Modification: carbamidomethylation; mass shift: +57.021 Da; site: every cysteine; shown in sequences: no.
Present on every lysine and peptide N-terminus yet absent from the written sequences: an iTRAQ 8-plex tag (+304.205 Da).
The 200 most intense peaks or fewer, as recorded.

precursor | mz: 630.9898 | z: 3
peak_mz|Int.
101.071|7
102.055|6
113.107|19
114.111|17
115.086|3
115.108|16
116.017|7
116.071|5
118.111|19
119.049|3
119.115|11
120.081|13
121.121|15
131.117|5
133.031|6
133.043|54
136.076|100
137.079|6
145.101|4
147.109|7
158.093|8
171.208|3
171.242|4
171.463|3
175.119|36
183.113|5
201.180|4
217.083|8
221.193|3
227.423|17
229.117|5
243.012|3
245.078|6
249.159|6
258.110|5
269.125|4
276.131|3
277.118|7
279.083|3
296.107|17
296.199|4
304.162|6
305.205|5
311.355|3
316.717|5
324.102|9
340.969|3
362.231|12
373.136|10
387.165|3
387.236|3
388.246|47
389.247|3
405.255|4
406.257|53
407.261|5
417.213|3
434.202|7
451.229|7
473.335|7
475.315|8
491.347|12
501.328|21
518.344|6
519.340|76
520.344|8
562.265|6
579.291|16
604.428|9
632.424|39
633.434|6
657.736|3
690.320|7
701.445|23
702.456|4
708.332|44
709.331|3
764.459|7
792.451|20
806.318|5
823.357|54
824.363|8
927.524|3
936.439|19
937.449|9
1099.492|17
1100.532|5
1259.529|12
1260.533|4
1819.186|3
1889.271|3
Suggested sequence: TIICYIDEQFER
Assignment confidence: 99%
PTMs: only the fixed ones
Chemical formula: C77[13C]7H131N20[15N]O26S
Mass error: -1.3 ppm
Intensity explained: 72%
Species: Capra hircus
Precursor neutral mass: 1889.948 Da
Residues the ladder does not order: none
Fragment matches: Q immonium = 101.071, E immonium = 102.055, reporter = 113.107, reporter = 114.111, reporter = 115.108, reporter = 118.111, reporter = 119.115, reporter = 121.121, C(cam) immonium = 133.043, Y immonium = 136.076, Y immonium M+1 = 137.079, y1-NH3 = 158.093, y1 = 175.119, internal-DE-CO = 217.083, internal-ID = 229.117, internal-DE = 245.078, internal-QF = 276.131, internal-FE = 277.118, internal-CY-CO = 296.107, y2 = 304.162, internal-CY = 324.102, internal-DEQ = 373.136, b1 = 406.257, b1 M+1 = 407.261, y3-NH3 = 434.202, y3 = 451.229, a2 = 491.347, b2-H2O = 501.328, b2 = 519.340, b2 M+1 = 520.344, y4-NH3 = 562.265, y4 = 579.291, a3 = 604.428, y5-H2O = 690.320, y5 = 708.332, y5 M+1 = 709.331, a4 = 764.459, b4 = 792.451, y6-NH3 = 806.318, y6 = 823.357, y6 M+1 = 824.363, y7 = 936.439, y7 M+1 = 937.449, y8 = 1099.492, y9 = 1259.529, y9 M+1 = 1260.533

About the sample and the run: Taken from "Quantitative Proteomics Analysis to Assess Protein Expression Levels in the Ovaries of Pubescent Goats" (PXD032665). The biological material was derived from Capra hircus. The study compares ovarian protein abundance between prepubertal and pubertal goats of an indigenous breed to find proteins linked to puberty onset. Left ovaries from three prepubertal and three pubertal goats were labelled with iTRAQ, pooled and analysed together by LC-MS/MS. Sample details: strain: Anhui white goat; material: ovary; itraq mix: prepubertal and pubertal ovaries. The digestion used trypsin. Note that the instrument was Q Exactive HF.